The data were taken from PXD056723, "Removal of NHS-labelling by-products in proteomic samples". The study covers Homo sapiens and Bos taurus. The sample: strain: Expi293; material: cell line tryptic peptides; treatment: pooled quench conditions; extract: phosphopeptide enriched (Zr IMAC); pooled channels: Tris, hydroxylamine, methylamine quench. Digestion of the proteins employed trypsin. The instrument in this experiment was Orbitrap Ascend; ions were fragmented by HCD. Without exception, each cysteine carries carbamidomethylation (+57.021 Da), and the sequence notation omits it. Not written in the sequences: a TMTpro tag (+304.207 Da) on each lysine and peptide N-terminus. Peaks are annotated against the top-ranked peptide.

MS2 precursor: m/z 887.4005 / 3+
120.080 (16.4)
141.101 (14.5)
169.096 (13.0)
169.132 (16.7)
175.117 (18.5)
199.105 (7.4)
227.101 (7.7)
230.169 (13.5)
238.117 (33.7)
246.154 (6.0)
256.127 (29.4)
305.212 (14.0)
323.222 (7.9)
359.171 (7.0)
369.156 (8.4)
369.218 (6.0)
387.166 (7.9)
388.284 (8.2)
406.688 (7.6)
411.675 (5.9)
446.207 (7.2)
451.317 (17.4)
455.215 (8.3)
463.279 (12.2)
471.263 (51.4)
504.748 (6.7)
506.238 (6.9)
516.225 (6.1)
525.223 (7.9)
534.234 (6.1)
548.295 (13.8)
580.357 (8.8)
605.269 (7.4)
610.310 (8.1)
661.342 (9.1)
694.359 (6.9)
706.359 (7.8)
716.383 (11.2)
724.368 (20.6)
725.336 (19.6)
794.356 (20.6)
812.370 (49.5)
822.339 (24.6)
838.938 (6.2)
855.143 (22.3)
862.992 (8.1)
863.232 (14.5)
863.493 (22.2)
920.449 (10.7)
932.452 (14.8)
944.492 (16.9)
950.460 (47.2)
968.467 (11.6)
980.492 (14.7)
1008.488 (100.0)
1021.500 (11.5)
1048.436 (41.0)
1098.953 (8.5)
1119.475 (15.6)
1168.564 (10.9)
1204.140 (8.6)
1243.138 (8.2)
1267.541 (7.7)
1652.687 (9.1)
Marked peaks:
m/z 175.117: y1 +R
m/z 246.154: y2 +A
m/z 471.263: y5 +PGA
m/z 822.339: y8 +PSS(ph)
m/z 411.675: y8^2+
m/z 1048.436: y10 +PE
m/z 1119.475: y11 +A
m/z 1652.687: y16
m/z 463.279: b2 +SA
m/z 610.310: b3 +M(ox)
m/z 725.336: b4 +D
m/z 812.370: b5 +S
m/z 1008.488: b7 +PV
m/z 724.368: y8-H3PO4
m/z 950.460: y10-H3PO4
m/z 1021.500: y11-H3PO4
m/z 1168.564: y12-H3PO4
m/z 661.342: b4-CH4SO
m/z 794.356: b5-H2O
m/z 944.492: b7-CH4SO
m/z 980.492: a7
m/z 141.101: internal PA-CO
m/z 169.096: internal PA
m/z 199.105: internal PE-CO
m/z 227.101: internal PE
m/z 238.117: internal PAS-H2O
m/z 256.127: internal PAS
m/z 387.166: internal PASM
m/z 534.234: internal PASMF
m/z 605.269: internal PASMFA
m/z 120.080: immonium F
m/z 305.212: cleaved tag
Best match: SAM(ox)DSPVPASMFAPEPSS(ph)PGAAR, probability 0.90 or SAM(ox)DSPVPASMFAPEPS(ph)SPGAAR, probability 0.10
Modified residues: oxidation on M3 and phosphorylation on S18
Formula: C104[13C]7H176N27[15N]2O40PS2
Organism: Homo sapiens
Order taken from the database: S1-A2, P6-V7, P8-F12, P14-E15, P16-S18, P19-A21